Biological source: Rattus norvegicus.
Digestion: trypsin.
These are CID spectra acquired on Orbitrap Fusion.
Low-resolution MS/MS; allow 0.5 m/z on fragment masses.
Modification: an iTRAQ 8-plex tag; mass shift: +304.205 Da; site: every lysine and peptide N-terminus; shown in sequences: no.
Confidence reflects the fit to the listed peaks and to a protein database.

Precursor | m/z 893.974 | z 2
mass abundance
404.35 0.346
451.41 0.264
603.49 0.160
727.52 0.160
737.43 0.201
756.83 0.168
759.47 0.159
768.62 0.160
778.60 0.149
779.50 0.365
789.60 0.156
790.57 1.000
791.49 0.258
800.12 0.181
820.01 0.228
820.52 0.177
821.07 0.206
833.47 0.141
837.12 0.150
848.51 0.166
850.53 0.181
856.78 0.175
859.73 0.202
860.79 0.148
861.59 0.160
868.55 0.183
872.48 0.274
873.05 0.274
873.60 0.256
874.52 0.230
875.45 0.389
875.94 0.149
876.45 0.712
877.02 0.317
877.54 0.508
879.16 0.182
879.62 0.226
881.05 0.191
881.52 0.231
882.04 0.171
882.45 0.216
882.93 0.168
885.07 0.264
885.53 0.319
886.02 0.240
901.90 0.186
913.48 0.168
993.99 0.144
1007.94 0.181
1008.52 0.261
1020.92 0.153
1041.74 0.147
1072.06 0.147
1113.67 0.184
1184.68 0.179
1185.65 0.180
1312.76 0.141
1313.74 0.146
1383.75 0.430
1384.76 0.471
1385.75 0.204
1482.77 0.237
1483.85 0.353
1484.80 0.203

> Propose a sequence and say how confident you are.
VAQASLGEYLFER
Confidence: 99%

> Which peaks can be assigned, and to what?
- 404.35: b1
- 451.41: y3
- 603.49: b3
- 727.52: y5
- 885.07: precursor-H2O 2+
- 913.48: y7
- 1008.52: y8-H2O
- 1113.67: y9
- 1184.68: y10
- 1312.76: y11
- 1313.74: y11 13C
- 1383.75: y12
- 1483.85: b11
- 1484.80: b11 13C